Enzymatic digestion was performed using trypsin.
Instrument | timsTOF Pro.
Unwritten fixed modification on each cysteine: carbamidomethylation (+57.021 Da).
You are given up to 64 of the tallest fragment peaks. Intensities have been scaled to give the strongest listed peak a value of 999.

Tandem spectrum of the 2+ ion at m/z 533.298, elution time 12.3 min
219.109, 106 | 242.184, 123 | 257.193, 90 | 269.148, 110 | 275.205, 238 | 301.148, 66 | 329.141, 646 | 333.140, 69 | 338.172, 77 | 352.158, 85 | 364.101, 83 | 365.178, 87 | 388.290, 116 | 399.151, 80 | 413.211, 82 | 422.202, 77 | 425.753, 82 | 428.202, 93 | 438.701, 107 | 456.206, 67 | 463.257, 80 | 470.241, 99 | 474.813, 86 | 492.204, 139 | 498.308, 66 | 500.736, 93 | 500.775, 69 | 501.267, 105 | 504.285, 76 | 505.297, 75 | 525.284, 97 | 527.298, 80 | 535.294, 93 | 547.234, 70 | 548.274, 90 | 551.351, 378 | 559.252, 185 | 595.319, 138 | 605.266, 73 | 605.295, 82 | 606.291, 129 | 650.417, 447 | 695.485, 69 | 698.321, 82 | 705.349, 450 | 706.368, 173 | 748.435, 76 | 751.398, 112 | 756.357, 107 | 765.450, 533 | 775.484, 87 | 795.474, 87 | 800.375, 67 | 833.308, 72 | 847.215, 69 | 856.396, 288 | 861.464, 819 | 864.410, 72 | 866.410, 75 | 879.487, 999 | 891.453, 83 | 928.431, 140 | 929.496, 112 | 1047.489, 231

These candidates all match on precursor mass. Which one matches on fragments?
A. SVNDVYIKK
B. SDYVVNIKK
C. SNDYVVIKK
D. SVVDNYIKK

A.

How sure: 0.99
Peaks accounted for:
y7: 879.487
y7-H2O: 861.464
internal VND: 329.141
y6: 765.450
y5: 650.417
y4: 551.351
y2: 275.205
internal NDVY: 492.204
y3: 388.290
y2-H2O: 257.193
b4-NH3: 399.151
b3: 301.148